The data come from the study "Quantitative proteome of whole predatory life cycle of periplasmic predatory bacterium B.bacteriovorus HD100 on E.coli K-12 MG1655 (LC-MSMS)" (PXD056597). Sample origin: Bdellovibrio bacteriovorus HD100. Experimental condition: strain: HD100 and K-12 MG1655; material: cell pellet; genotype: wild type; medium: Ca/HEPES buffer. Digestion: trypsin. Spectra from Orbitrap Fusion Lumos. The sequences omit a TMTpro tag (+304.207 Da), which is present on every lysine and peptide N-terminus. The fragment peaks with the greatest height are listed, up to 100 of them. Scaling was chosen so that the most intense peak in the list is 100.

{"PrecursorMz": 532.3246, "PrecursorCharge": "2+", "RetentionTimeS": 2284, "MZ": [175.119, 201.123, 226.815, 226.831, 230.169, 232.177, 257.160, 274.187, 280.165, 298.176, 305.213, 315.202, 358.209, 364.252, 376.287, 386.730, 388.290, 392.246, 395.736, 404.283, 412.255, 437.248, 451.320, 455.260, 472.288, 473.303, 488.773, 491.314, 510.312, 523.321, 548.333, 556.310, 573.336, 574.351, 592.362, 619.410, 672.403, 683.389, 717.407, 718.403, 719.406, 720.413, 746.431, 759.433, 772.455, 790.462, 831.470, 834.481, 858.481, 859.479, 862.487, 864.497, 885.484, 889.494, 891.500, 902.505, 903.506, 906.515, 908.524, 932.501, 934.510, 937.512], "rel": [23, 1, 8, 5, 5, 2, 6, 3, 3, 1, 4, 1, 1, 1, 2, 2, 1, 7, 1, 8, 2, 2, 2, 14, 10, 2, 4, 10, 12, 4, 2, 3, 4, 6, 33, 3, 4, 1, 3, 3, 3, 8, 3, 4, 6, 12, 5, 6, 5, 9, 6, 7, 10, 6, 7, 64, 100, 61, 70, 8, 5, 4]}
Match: SVTPTVR (confident)
Mods: only the fixed ones | Share of listed intensity explained: 25% | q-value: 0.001 | Protein's organism: Bdellovibrio bacteriovorus
Peak annotations: {"y1": 175.119, "y2": 274.187, "y4": 472.288, "y5": 573.336, "y6": 672.403, "b1": 392.246, "b2": 491.314, "b3": 592.362, "b5": 790.462, "y2-NH3": 257.160, "y3-NH3": 358.209, "y4-NH3": 455.260, "y5-NH3": 556.310, "b2-H2O": 473.303, "b3-H2O": 574.351, "b5-H2O": 772.455, "a1": 364.252, "precursor-H2O^2+": 523.321, "VTP-H2O internal": 280.165, "VTP internal": 298.176, "tag ion": 305.213}